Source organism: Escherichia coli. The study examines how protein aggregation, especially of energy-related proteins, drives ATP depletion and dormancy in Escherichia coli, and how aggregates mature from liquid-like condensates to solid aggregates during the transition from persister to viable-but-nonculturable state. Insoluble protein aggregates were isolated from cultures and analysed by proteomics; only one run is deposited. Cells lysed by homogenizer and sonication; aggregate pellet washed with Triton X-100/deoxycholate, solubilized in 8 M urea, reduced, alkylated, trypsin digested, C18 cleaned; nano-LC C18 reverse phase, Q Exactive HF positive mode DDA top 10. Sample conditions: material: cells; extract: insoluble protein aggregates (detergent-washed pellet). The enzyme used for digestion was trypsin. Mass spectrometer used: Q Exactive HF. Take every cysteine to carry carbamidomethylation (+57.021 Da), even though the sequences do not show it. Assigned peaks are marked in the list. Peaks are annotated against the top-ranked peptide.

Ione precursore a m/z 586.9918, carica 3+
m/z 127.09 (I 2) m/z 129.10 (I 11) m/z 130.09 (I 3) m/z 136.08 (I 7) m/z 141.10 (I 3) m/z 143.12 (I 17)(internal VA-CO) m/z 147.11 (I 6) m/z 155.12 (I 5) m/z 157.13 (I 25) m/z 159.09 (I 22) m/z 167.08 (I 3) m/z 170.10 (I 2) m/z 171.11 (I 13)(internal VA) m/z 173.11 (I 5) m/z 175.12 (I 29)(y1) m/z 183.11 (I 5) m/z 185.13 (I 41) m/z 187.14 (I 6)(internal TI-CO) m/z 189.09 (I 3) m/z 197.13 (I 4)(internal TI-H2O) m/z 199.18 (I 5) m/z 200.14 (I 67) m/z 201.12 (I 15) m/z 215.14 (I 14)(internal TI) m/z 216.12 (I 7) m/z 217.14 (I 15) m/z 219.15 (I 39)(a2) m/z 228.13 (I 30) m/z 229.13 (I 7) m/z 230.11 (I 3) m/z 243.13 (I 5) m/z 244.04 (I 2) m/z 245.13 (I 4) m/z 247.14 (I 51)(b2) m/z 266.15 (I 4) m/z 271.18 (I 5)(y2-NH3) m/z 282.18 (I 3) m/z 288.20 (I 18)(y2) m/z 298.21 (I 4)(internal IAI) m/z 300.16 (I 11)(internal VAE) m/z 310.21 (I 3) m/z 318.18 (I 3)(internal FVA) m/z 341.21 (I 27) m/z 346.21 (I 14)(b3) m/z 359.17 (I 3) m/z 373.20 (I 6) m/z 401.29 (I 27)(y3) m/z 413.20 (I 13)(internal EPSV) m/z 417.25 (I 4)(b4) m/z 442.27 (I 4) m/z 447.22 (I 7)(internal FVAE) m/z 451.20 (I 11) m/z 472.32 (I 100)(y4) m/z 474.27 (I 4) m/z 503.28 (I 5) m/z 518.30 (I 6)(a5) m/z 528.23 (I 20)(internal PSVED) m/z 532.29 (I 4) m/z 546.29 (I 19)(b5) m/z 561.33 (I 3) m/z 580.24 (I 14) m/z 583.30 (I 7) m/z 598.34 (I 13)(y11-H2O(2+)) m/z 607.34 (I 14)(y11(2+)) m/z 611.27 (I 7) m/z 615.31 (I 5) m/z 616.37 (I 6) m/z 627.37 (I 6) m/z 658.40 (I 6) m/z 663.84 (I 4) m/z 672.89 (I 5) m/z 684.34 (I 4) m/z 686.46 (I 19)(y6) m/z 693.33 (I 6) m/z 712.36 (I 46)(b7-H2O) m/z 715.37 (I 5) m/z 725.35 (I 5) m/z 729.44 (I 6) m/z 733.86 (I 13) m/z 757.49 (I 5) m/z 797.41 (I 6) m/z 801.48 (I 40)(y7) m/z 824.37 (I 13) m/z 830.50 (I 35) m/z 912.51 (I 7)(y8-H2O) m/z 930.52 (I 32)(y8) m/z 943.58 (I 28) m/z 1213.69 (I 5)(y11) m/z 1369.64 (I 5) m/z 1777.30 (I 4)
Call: VFVAEPSVEDTIAILR [99%]
Elemental formula: C80H131N19O25
Backbone bonds with an ion: 11 of 15
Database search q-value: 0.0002
From protein: Chaperone protein ClpB (clpB, P63285)
Position in protein: 336-351
Organism: Escherichia coli
Precursor neutral mass: 1757.954 Da